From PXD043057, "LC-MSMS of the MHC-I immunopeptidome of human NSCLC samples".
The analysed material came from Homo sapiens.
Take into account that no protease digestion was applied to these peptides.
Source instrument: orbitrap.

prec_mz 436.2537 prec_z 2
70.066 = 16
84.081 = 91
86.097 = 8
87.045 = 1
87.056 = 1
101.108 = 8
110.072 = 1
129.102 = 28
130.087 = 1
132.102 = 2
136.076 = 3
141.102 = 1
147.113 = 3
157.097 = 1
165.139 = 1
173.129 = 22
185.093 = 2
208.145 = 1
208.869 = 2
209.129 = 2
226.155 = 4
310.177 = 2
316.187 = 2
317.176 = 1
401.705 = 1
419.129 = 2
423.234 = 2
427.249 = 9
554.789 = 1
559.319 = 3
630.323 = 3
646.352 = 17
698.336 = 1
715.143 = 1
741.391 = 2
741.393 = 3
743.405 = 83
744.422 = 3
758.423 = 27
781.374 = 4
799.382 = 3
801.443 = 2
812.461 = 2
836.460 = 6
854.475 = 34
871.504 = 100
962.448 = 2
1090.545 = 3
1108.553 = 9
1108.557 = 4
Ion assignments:
  70.07 P immonium
  84.08 K-NH3 immonium
  86.10 L/I immonium
  101.11 a1
  132.10 y1
  208.15 b2-H2O
  209.13 b2-NH3
  226.16 b2
  316.19 y3
  427.25 p-H2O++
  559.32 y5
  646.35 y6
  743.41 y7
  871.50 p
Sequences that fit: {"KPSSRPSL": "confident"}
PTMs: none | Molecular formula: C37H66N12O12 | Precursor error: +0.6 ppm | Bonds covered: 5 of 7 | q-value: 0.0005 | Protein's organism: Homo sapiens | Measured neutral mass: 870.493 Da | Order taken from the database: S4-R5, P6-S7